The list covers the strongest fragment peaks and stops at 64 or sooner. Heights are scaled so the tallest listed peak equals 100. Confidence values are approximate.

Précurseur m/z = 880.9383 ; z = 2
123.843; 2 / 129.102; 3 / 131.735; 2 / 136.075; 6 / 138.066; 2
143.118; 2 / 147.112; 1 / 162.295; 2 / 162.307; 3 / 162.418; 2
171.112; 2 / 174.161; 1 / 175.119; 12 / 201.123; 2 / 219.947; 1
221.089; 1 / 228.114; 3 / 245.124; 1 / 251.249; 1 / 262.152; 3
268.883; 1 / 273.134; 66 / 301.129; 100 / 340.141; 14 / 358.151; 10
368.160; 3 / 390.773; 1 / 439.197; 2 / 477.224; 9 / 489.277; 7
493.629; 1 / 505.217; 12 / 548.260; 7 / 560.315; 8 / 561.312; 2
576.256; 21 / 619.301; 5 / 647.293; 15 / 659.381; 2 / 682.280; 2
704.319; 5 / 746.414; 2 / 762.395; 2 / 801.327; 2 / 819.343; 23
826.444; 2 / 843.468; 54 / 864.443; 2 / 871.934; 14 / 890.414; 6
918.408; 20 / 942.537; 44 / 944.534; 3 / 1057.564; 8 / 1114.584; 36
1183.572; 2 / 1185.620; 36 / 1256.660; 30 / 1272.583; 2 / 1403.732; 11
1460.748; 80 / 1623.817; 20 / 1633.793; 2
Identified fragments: y1+ 175.119 | y2+ 262.152 | y5+ 489.277 | y6+ 560.315 | y7+ 659.381 | y8+ 746.414 | y9+ 843.468 | y10+ 942.537 | y11+ 1057.564 | y12+ 1114.584 | y13+ 1185.620 | y14+ 1256.660 | y15+ 1403.732 | y16+ 1460.748 | y17+ 1623.817 | b2+ 301.129 | b3+ 358.151 | b4+ 505.217 | b5+ 576.256 | b6+ 647.293 | b7+ 704.319 | b8+ 819.343 | b9+ 918.408 | y2-NH3+ 245.124 | y9-NH3+ 826.444 | b3-H2O+ 340.141 | b8-H2O+ 801.327 | a2+ 273.134 | a4+ 477.224 | a5+ 548.260 | a6+ 619.301 | a9+ 890.414 | precursor-H2O++ 871.934 | int VA-CO 143.118 | int VA 171.112 | int LS 201.123 | int YGF 368.160 | int YGFA 439.197 | imm Y 136.075
Peptide call: HYGFAAGDVPSVAGGLSR - 0.99
Mods: none; Theoretical neutral mass: 1759.8642 Da; Error: -1.2 ppm; Intensity explained: 94%; Residues whose order the peaks leave open: G14-L16

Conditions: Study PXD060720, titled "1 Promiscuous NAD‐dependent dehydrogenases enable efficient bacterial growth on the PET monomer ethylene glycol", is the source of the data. Species: Paracoccus denitrificans SD1. Sample details: material: cells. Digestion: trypsin. MS2 spectra: HCD, acquired on Orbitrap Exploris 480.